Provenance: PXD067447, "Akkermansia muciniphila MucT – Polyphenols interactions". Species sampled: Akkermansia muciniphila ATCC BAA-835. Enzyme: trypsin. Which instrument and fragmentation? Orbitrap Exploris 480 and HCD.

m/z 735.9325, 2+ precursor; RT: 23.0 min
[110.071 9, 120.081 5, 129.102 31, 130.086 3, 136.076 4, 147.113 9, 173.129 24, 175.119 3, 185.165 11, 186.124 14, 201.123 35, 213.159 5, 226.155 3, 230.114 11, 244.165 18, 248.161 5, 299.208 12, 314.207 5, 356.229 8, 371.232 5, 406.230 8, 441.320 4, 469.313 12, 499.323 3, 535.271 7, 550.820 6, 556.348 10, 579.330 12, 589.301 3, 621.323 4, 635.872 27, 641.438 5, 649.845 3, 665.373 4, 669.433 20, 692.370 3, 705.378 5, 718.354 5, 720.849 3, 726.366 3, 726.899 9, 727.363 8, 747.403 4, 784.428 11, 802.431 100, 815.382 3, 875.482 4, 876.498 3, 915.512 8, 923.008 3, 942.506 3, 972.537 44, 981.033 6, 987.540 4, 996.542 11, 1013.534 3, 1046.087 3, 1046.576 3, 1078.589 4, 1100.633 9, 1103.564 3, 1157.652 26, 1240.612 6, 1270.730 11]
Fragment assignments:
147.113,y1
248.161,y2
406.230,y4
535.271,y5
705.378,y7
802.431,y8
915.512,y9
972.537,y10
1100.633,y11
550.820,y11^2
1157.652,y12
579.330,y12^2
1270.730,y13
635.872,y13^2
201.123,b2
314.207,b3
371.232,b4
499.323,b5
556.348,b6
669.433,b7
129.102,y1-18
130.086,y1-17
173.129,a2
641.438,a7
185.165,int VI-28
186.124,int GK
213.159,int VI
299.208,int IGK
356.229,int IGKG
Top hit: TVIGKGIPGIEGTTK
Confidence in the match: 99%
Mods: none
Chemical formula: C65H115N17O21
Precursor mass error: +3.5 ppm
Backbone bonds with an ion: 11 of 14
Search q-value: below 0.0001
Source protein: Transketolase (Amuc_0530, B2UNZ8)
Position in protein: 257-271
Protein's organism: Akkermansia muciniphila
Measured neutral mass: 1469.850 Da